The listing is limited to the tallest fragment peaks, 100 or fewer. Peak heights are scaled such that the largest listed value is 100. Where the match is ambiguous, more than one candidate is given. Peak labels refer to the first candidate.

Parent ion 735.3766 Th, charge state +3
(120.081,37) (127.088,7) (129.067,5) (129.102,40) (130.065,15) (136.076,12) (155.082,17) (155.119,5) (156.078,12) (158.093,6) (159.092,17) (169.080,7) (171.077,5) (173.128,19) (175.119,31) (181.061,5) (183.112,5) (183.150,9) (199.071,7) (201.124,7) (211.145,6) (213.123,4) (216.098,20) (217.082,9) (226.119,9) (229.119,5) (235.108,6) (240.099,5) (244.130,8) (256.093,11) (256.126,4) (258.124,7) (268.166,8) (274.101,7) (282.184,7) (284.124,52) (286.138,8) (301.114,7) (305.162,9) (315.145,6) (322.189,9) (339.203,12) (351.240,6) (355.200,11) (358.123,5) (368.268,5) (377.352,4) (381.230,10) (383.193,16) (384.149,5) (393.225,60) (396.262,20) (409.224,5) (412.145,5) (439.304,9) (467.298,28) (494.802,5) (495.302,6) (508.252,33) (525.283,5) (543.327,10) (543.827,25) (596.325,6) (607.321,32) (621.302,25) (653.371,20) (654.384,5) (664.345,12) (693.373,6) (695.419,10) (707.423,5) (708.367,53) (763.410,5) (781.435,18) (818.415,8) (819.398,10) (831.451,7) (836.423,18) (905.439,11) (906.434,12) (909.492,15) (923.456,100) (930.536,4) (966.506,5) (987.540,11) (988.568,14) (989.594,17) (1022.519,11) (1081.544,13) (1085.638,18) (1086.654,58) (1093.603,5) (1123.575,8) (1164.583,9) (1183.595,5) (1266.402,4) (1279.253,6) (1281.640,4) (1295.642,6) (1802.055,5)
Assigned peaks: 175.119 y(1), 322.189 y(2), 393.225 y(3), 508.252 y(4), 607.321 y(5), 708.367 y(6), 836.423 y(7), 923.456 y(8), 1022.519 y(9), 1123.575 y(10), 1295.642 y(12), 396.262 b(4), 467.298 b(5), 653.371 b(6), 781.435 b(7), 909.492 b(8), 966.506 b(9), 1081.544 b(10), 1281.640 b(12), 158.093 y(1)-NH3, 305.162 y(2)-NH3, 818.415 y(7)-H2O, 819.398 y(7)-NH3, 905.439 y(8)-H2O, 1164.583 b(11)-H2O, 368.268 a(4), 439.304 a(5), 127.088 int(GP-CO), 155.082 int(GP), 173.128 int(TV-CO), 183.112 int(TV-H2O), 183.150 int(PI-CO), 199.071 int(DT-H2O), 201.124 int(TV), 211.145 int(PI), 216.098 int(SQ), 217.082 int(DT), 256.093 int(GDT-H2O), 258.124 int(AW), 268.166 int(GPI), 274.101 int(GDT), 282.184 int(PIA), 286.138 int(VDA), 301.114 int(QGD), 315.145 int(WQ), 339.203 int(GPIA), 120.081 imm. F, 159.092 imm. W
Candidate: KGPIAWQQGDTVSQTVDAFR
Confidence in the match: 99%
Other candidates: none found
Mods: none; Calculated monoisotopic mass: 2203.1022 Da; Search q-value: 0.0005; Protein match: Probable glucan 1,3-beta-glucosidase A (exgA, Q4WK60); Location: 171-190; Order not shown by the fragments: K1-I4

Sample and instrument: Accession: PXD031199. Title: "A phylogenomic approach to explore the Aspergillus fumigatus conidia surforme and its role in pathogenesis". Proteolytic enzyme: trypsin. The instrument in this experiment was Q Exactive HF.